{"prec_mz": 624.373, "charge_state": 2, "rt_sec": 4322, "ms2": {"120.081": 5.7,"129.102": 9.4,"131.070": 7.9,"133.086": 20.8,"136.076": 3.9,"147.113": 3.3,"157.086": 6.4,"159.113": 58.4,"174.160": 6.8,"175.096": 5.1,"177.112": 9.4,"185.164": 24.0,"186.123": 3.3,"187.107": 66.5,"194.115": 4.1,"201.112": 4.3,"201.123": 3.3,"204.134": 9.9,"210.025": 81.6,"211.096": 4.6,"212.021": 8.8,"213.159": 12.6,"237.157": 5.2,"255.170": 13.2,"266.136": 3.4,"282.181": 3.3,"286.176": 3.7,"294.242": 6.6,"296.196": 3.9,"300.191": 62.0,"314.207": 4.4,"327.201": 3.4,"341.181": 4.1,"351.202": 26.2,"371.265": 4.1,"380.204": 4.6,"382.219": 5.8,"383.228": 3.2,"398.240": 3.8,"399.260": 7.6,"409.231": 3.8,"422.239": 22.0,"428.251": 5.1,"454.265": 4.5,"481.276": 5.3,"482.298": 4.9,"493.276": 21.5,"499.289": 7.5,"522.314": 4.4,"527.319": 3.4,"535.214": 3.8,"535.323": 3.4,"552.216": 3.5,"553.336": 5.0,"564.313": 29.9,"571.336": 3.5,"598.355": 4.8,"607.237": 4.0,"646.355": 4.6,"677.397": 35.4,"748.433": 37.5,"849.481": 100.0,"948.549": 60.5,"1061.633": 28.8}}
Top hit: SVIVTALAAAFGK - secure, 99%
Chemical formula: C58H98N14O16
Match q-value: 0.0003
Protein's organism: Candida albicans
Order taken from the database: S1-V2
What each peak is: imm(F) at 120.081 | y1-H2O at 129.102 | y1 at 147.113 | a2 at 159.113 | internal-VI-CO at 185.164 | y2-H2O at 186.123 | b2 at 187.107 | internal-VT at 201.123 | y2 at 204.134 | internal-VI at 213.159 | b3-H2O at 282.181 | internal-TAL at 286.176 | internal-IVT-H2O at 296.196 | b3 at 300.191 | internal-IVT at 314.207 | internal-ALAA at 327.201 | y3 at 351.202 | a4 at 371.265 | b4 at 399.260 | y4 at 422.239 | b5-H2O at 482.298 | y5 at 493.276 | y11-H2O²⁺ at 522.314 | b6-H2O at 553.336 | y6 at 564.313 | y7 at 677.397 | y8 at 748.433 | y9 at 849.481 | y10 at 948.549 | y11 at 1061.633

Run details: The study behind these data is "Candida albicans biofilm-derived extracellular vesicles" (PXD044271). The specimen is from Candida albicans. The sample: strain: SC5314; material: biofilm-derived extracellular vesicles; medium: RPMI 1640 with HEPES; time: 48 h biofilm growth. The peptides come from proteins digested with trypsin. Data were collected on Q Exactive HF.